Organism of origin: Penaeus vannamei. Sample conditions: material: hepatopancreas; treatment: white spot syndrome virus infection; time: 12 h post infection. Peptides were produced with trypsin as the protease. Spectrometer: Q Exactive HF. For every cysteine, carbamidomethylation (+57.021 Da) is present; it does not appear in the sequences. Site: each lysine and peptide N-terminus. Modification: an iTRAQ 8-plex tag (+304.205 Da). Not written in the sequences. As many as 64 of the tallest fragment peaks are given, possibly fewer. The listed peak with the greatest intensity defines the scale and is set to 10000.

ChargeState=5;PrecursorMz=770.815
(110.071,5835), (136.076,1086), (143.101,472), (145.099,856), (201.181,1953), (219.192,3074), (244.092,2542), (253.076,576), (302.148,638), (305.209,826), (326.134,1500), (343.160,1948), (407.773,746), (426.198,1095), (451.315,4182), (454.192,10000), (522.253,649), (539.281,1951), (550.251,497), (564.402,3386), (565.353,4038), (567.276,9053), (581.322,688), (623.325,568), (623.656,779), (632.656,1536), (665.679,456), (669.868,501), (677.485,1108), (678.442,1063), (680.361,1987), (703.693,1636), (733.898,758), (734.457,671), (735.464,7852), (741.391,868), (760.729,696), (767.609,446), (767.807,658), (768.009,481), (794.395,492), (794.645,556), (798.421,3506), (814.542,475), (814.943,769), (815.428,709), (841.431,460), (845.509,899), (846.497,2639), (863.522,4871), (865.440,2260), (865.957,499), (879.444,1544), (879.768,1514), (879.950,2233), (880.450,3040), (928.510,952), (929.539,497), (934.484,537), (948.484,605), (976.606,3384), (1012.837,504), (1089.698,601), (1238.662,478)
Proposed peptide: FEPIRDYLQEYHVNLGQNDITADHIIK
Estimated probability: 0.99
Alternatives: none
Modified residues: only the fixed ones | Chemical formula: C160[13C]14H269N45[15N]2O51 | Intensity explained: 35% | Bond coverage: 14 of 26 | Taxon: Penaeus vannamei
Fragment matches:
- 451.315: y1
- 564.402: y2
- 677.485: y3
- 814.542: y4
- 407.773: y4++
- 814.943: y12++
- 928.510: y14++
- 581.322: b2
- 669.868: b8++
- 733.898: b9++
- 798.421: b10++
- 879.950: b11++
- 948.484: b12++
- 632.656: b12+++
- 665.679: b13+++
- 703.693: b14+++
- 741.391: b15+++
- 879.444: b19+++
- 1012.837: b23+++
- 929.539: b5-H2O
- 343.160: int NDI
- 110.071: imm H
- 136.076: imm Y
- 305.209: cleaved tag
- 880.450: b11++ iso1